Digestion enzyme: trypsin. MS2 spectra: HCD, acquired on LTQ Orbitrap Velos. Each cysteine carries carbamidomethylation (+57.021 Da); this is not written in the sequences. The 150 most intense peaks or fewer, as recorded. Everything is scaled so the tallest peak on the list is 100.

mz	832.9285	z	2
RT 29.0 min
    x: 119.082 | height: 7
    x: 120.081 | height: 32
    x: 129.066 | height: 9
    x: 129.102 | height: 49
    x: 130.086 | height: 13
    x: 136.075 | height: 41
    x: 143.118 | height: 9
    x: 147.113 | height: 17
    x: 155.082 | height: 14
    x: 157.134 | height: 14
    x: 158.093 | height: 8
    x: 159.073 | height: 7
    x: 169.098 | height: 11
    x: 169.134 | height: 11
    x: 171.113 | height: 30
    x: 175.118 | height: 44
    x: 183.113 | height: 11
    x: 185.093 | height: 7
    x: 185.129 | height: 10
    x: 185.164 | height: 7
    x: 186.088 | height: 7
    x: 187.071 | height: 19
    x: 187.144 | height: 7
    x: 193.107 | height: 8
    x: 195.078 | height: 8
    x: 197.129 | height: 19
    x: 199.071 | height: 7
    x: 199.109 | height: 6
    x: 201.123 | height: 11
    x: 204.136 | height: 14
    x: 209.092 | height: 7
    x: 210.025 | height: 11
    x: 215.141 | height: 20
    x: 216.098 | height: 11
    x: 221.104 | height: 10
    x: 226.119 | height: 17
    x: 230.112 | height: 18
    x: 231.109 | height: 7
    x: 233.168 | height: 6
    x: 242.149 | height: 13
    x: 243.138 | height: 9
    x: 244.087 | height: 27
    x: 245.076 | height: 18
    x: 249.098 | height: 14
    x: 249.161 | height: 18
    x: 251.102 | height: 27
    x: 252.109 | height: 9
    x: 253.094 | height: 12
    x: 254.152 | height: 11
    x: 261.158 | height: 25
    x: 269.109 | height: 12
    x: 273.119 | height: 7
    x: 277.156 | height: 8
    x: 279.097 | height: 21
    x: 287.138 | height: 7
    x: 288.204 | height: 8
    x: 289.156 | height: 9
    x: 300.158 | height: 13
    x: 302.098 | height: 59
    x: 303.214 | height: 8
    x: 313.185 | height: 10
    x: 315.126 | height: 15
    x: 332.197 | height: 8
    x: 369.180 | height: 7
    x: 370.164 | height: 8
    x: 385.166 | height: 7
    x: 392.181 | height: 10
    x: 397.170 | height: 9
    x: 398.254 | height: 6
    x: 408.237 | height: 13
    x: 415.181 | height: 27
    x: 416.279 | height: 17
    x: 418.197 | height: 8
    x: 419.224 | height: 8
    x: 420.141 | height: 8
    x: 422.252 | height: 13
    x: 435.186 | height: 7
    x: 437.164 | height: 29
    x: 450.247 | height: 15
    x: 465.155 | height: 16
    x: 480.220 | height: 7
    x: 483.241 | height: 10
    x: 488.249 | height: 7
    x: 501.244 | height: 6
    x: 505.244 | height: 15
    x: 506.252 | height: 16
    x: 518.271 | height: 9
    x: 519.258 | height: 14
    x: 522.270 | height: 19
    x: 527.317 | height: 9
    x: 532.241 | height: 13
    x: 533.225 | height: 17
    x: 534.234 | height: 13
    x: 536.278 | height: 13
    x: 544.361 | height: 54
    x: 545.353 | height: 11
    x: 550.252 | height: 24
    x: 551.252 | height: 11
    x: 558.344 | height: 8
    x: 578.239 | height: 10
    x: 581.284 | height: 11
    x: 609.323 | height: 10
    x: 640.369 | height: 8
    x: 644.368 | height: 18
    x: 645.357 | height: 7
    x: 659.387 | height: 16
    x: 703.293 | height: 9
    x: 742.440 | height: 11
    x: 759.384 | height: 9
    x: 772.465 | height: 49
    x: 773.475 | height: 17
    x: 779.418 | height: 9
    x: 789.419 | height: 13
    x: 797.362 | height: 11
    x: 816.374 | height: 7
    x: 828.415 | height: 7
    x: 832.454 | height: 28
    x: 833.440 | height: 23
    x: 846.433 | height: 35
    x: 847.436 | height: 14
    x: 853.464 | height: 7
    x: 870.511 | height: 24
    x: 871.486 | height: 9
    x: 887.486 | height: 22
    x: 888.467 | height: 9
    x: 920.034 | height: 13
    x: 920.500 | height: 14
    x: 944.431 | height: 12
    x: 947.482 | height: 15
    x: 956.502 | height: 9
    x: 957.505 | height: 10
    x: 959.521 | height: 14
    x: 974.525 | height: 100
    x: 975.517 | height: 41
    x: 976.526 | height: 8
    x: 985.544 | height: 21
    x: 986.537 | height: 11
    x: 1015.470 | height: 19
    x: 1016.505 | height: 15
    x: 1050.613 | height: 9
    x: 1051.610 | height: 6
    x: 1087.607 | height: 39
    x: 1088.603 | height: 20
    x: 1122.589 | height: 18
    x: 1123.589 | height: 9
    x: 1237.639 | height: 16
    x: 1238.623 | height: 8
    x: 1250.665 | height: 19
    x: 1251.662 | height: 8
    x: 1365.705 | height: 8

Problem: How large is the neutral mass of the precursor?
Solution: Evaluating 2 × (m/z − 1.00728) gives 1663.842 Da.

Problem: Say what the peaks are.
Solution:
| m/z | ion |
|---|---|
| 129.102 | y1-H2O |
| 130.086 | y1-NH3 |
| 136.075 | imm. Y |
| 143.118 | a2 |
| 147.113 | y1 |
| 171.113 | b2 |
| 300.158 | b3 |
| 302.098 | int GED |
| 303.214 | y2 |
| 392.181 | int DYI |
| 397.170 | b4-H2O |
| 415.181 | b4 |
| 544.361 | y4 |
| 550.252 | a5 |
| 551.252 | a5 isotope |
| 578.239 | b5 |
| 659.387 | y5 |
| 772.465 | y6 |
| 773.475 | y6 isotope |
| 887.486 | y7 |
| 956.502 | y8-H2O |
| 957.505 | y8-NH3 |
| 974.525 | y8 |
| 1087.607 | y9 |
| 1088.603 | y9 isotope |
| 1250.665 | y10 |
| 1251.662 | y10 isotope |
| 1365.705 | y11 |

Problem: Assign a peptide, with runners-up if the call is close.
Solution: IGEDYISDLDQLRK - very high, 99%